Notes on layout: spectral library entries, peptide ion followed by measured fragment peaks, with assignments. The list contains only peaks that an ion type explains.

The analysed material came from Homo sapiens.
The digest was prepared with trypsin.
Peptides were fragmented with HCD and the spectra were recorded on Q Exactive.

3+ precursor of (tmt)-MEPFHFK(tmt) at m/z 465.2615
#1 523.345, 100 "y2"
#2 110.071, 96 "H immonium"
#3 490.254, 92 "b2"
#4 706.381, 52 "a4"
#5 376.276, 47 "y1"
#6 734.376, 42 "b4"
#7 230.170, 32 "tag ion"
#8 587.307, 30 "b3"
#9 361.211, 29 "b1"
#10 330.706, 17 "y3++"
#11 462.259, 16 "a2"
#12 660.405, 16 "y3"
#13 120.081, 12 "F immonium"
#14 333.216, 9 "a1"
#15 257.140, 9 "internal-FH-CO"
#16 285.135, 8 "internal-FH"
#17 807.473, 3 "y4"
#18 452.767, 2 "y5++"
#19 102.055, 2 "E immonium"
#20 843.440, 2 "a5"
#21 871.436, 2 "b5"
#22 382.188, 2 "internal-PFH"
#23 505.335, 2 "y2-H2O"
#24 436.221, 2 "b5++"
#25 904.526, 1 "y5"
#26 359.250, 1 "y1-NH3"
#27 508.283, 1 "y6-H2O++"
#28 404.240, 1 "y4++"
Posterior probability: 0.99

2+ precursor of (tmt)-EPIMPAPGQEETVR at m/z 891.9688
#1 359.213, 100 "b1"
#2 230.170, 86 "tag ion"
#3 331.218, 73 "a1"
#4 1083.545, 47 "y10"
#5 175.119, 35 "y1"
#6 569.351, 34 "b3"
#7 541.356, 28 "a3"
#8 456.266, 28 "b2"
#9 700.393, 27 "b4"
#10 211.144, 27 "internal-PI"
#11 183.149, 23 "internal-PI-CO"
#12 915.455, 22 "y8"
#13 1424.724, 22 "y13"
#14 283.140, 19 "internal-PGQ"
#15 504.278, 16 "y4"
#16 672.398, 15 "a4"
#17 412.183, 14 "internal-PGQE"
#18 869.486, 13 "b6 13C"
#19 868.483, 13 "b6"
#20 375.235, 13 "y3"
#21 541.226, 12 "internal-PGQEE"
#22 898.429, 10 "y8-NH3"
#23 1214.587, 9 "y11"
#24 342.184, 7 "internal-PIM"
#25 986.492, 7 "y9"
#26 797.444, 7 "b5"
#27 1066.523, 6 "y10-NH3"
#28 1408.698, 6 "b11"
#29 274.188, 5 "y2"
#30 169.097, 4 "internal-PA"
#31 451.230, 4 "internal-PAPGQ"
#32 173.128, 4 "internal-TV-CO"
#33 818.406, 4 "y7"
#34 300.137, 4 "internal-MPA"
#35 840.485, 4 "a6"
#36 642.273, 4 "internal-PGQEET"
#37 257.161, 3 "y2-NH3"
#38 158.092, 3 "y1-NH3"
#39 226.119, 3 "internal-APG"
#40 486.268, 3 "y4-H2O"
#41 201.124, 3 "internal-TV"
#42 155.081, 3 "internal-PG"
#43 633.321, 3 "y5"
#44 358.210, 3 "y3-NH3"
#45 1327.666, 3 "y12"
#46 141.102, 3 "internal-PA-CO"
Posterior probability: 0.99

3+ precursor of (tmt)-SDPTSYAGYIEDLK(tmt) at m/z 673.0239
#1 136.076, 100 "Y immonium"
#2 1008.486, 52 "b8"
#3 733.431, 42 "y4"
#4 432.230, 37 "b2"
#5 699.353, 36 "b5-H2O"
#6 376.277, 36 "y1"
#7 489.361, 35 "y2"
#8 604.388, 33 "y3"
#9 717.363, 30 "b5"
#10 230.170, 19 "tag ion"
#11 880.428, 17 "b6"
#12 846.516, 17 "y5"
#13 951.465, 16 "b7"
#14 1171.551, 12 "b9"
#15 1143.553, 11 "a9"
#16 715.421, 10 "y4-H2O"
#17 630.332, 9 "b4"
#18 612.320, 7 "b4-H2O"
#19 852.433, 7 "a6"
#20 1066.597, 6 "y7"
#21 923.471, 5 "a7"
#22 862.416, 5 "b6-H2O"
#23 689.369, 4 "a5"
#24 193.097, 4 "internal-GY-CO"
#25 1009.572, 4 "y6"
#26 249.160, 4 "internal-YI-CO"
#27 243.134, 3 "internal-IE"
#28 358.161, 3 "internal-IED"
#29 277.156, 3 "internal-YI"
#30 215.140, 2 "internal-IE-CO"
#31 529.283, 2 "b3"
#32 292.130, 2 "internal-YAG"
#33 221.092, 2 "internal-GY"
Posterior probability: 0.99

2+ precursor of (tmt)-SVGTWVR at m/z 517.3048
#1 175.119, 100 "y1"
#2 574.341, 66 "b4"
#3 230.170, 56 "tag ion"
#4 760.420, 39 "b5"
#5 159.092, 37 "W immonium"
#6 732.426, 24 "a5"
#7 158.092, 19 "y1-NH3"
#8 317.202, 14 "b1"
#9 546.346, 14 "a4"
#10 257.161, 13 "y2-NH3"
#11 473.293, 12 "b3"
#12 556.330, 11 "b4-H2O"
#13 717.405, 11 "y6"
#14 618.336, 10 "y5"
#15 742.410, 7 "b5-H2O"
#16 416.272, 7 "b2"
#17 112.087, 7 "R-NH3 immonium"
#18 443.241, 7 "y3-NH3"
#19 508.299, 6 "p-H2O++"
#20 289.208, 6 "a1"
#21 460.265, 6 "y3"
#22 859.491, 5 "b6"
#23 274.188, 5 "y2"
Posterior probability: 0.98

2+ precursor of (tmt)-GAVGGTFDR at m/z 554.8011
#1 175.119, 100 "y1"
#2 230.171, 29 "tag ion"
#3 672.393, 22 "b6"
#4 934.491, 17 "b8"
#5 571.343, 17 "b5"
#6 158.093, 17 "y1-NH3"
#7 120.081, 16 "F immonium"
#8 358.230, 15 "b2"
#9 457.299, 12 "b3"
#10 273.120, 11 "y2-NH3"
#11 644.397, 9 "a6"
#12 330.235, 8 "a2"
#13 514.321, 8 "b4"
#14 654.382, 8 "b6-H2O"
#15 652.309, 8 "y6"
#16 545.799, 6 "p-H2O++"
#17 112.087, 6 "R-NH3 immonium"
#18 287.193, 6 "b1"
#19 819.462, 6 "b7"
#20 420.190, 5 "y3-NH3"
#21 751.378, 4 "y7"
#22 791.467, 4 "a7"
#23 822.417, 4 "y8"
#24 429.304, 4 "a3"
#25 157.108, 3 "y1-H2O"
#26 259.198, 3 "a1"
#27 290.147, 2 "y2"
#28 543.348, 2 "a5"
#29 635.282, 2 "y6-NH3"
Posterior probability: 0.99

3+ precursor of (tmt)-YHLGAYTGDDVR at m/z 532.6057
#1 274.188, 100 "y2"
#2 530.294, 98 "b2"
#3 350.704, 72 "b4++"
#4 393.235, 40 "b1"
#5 175.119, 34 "y1"
#6 136.076, 31 "Y immonium"
#7 662.312, 29 "y6"
#8 110.071, 25 "H immonium"
#9 953.433, 22 "y9"
#10 386.222, 22 "b5++"
#11 265.651, 21 "b2++"
#12 502.299, 20 "a2"
#13 561.264, 19 "y5"
#14 230.171, 18 "tag ion"
#15 700.400, 15 "b4"
#16 825.375, 14 "y7"
#17 389.215, 14 "y3"
#18 771.437, 13 "b5"
#19 365.240, 11 "a1"
#20 322.193, 10 "b3++"
#21 896.413, 8 "y8"
#22 743.443, 7 "a5"
#23 158.093, 7 "y1-NH3"
#24 643.378, 7 "b3"
#25 389.131, 6 "internal-TGDD"
#26 257.161, 6 "y2-NH3"
#27 171.113, 5 "internal-LG"
#28 288.083, 4 "internal-GDD"
#29 237.124, 3 "internal-YT-CO"
#30 112.087, 3 "R-NH3 immonium"
#31 256.093, 3 "internal-TGD-H2O"
#32 251.151, 3 "internal-HL"
#33 504.242, 3 "y4"
#34 274.104, 3 "internal-TGD"
#35 265.119, 2 "internal-YT"
#36 509.273, 2 "b7-H2O++"
#37 247.108, 2 "internal-YT-H2O"
Posterior probability: 0.99